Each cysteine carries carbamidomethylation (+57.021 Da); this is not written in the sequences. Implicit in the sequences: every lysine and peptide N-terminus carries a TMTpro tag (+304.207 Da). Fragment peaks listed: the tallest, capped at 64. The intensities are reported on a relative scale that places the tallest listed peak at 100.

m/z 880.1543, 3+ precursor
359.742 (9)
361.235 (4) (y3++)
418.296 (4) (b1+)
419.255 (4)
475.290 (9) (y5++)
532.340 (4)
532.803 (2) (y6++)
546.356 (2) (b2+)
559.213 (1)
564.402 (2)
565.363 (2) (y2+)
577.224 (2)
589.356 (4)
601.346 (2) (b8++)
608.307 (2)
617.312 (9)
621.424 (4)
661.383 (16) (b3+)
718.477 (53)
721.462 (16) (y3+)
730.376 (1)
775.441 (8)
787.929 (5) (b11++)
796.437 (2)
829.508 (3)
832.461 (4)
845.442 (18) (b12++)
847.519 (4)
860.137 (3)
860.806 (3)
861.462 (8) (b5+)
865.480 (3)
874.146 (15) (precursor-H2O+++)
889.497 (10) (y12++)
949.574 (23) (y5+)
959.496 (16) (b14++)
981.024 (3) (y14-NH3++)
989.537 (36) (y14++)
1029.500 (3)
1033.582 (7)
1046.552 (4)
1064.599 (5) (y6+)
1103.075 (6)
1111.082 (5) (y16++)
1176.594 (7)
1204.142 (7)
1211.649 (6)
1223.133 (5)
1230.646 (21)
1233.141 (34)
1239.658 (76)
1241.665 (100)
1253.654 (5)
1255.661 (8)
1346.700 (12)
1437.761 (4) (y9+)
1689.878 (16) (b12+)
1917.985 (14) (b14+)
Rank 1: LQDAEIARLMEDLDRNK
Est. probability: 99%
Other candidates: nothing close
PTMs: only the fixed ones
Elemental formula: C100[13C]14H194N28[15N]4O36S
Monoisotopic mass: 2637.4405 Da
Precursor mass error: +0.2 ppm
Matched intensity: 35%
Source protein: Protein S100-A6 (S100A6, P06703)
Stretches of unproven order: A4-E5, I6-R8, L9-E11, L13-D14, N16-K17

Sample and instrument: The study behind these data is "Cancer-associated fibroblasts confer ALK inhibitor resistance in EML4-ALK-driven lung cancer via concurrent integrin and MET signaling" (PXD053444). The sample was taken from Homo sapiens. Urea lysis, reduction/alkylation, Lys-C digestion, TMTpro 16-plex labelling, pooling, high-pH reversed-phase fractionation into 24 concatenated fractions; nanoLC C18 120-min gradient, Q Exactive HF-X, top-20 DDA. Recorded for this sample: run type: fraction series; extract: whole proteome (no phospho-enrichment); tmt channels: vehicle (DMSO) or ALK inhibitor (AL1), monoculture or coculture with fibroblasts, 4 replicates each; fraction: 15.